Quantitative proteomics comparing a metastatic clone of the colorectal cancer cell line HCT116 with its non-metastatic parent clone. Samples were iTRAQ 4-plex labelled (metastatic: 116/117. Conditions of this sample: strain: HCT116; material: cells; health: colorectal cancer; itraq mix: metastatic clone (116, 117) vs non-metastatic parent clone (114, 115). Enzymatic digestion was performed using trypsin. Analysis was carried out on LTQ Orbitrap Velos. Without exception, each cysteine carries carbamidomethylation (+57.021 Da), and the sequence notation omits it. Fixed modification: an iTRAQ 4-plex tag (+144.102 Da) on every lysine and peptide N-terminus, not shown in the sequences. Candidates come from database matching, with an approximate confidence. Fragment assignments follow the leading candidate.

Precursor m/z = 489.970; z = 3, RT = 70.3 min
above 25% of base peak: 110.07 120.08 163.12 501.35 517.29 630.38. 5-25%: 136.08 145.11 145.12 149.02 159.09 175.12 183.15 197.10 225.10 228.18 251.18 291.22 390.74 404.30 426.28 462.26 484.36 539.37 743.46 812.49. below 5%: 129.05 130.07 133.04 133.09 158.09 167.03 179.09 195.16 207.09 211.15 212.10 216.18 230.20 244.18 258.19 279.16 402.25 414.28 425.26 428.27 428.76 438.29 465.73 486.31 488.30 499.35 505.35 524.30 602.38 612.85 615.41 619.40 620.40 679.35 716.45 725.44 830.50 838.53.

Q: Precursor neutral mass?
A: It comes to 1466.888 Da, via (m/z − 1.00728) × 3.

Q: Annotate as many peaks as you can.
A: 110.07 immonium H | 133.04 immonium C(cam) | 183.15 int PI-CO | 197.10 int SH-CO | 207.09 int SH-H2O | 211.15 int PI | 216.18 a1 | 225.10 int SH | 244.18 b1 | 251.18 y3++ | 291.22 y1 | 404.30 y2 | 501.35 y3 | 517.29 b3 | 602.38 a4 | 620.40 y4-H2O | 630.38 b4 | 725.44 y5 | 743.46 b5 | 812.49 b6-H2O | 830.50 b6 | 838.53 y6

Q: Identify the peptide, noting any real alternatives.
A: VICILSHPIK
Reliability: 99%
Next best: -

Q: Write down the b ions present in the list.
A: b1, b3, b4, b5 and b6.